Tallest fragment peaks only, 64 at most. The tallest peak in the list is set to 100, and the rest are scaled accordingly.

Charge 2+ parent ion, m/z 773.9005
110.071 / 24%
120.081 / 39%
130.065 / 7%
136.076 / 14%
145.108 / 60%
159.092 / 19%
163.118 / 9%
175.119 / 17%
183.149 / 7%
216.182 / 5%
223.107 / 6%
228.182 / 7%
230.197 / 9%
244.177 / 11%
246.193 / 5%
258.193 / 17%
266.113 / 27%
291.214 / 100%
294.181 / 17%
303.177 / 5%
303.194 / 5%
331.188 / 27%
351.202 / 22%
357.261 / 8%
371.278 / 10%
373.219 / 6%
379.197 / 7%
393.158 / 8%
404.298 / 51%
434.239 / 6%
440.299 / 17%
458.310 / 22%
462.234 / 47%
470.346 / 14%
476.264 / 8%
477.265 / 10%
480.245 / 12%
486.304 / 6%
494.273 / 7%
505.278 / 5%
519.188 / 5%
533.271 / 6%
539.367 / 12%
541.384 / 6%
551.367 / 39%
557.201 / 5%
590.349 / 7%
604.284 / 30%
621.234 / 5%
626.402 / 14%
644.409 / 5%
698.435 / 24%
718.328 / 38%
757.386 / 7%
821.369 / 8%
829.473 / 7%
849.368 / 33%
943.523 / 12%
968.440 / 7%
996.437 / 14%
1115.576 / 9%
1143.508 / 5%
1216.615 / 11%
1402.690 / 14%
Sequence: (itraq4)-WTGDNMFFIK(itraq4)
How sure: 99%
Mods: an iTRAQ 4-plex tag on the N-terminus and an iTRAQ 4-plex tag on K10 | Molecular formula: C68[13C]6H107N15[15N]2O17S | Monoisotopic mass: 1545.7894 Da | Matched intensity: 53% | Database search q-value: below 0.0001 | Source protein: Oxidation resistance protein 1 (Oxr1, Q4KMM3) | Protein's organism: Mus musculus | Measured neutral mass: 1545.786 Da | Stretches of unproven order: G3-D4
Marked peaks: y1 = 291.214, y2 = 404.298, y3 = 551.367, y4 = 698.435, y5 = 829.473, y6 = 943.523, y8 = 1115.576, y9 = 1216.615, b1 = 331.188, b4 = 604.284, b5 = 718.328, b6 = 849.368, b7 = 996.437, b8 = 1143.508, a1 = 303.194, a6 = 821.369, a7 = 968.440, int NMF = 393.158, imm(F) = 120.081, imm(W) = 159.092, whole tag = 145.108

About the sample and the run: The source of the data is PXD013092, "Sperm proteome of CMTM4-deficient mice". Taxon: Mus musculus. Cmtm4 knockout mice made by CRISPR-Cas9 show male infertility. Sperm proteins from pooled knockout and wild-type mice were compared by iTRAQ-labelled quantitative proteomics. Recorded for this sample: material: sperm; itraq mix: Cmtm4 knockout and wild type. Enzymatic digestion was performed using trypsin. The instrument was Q Exactive.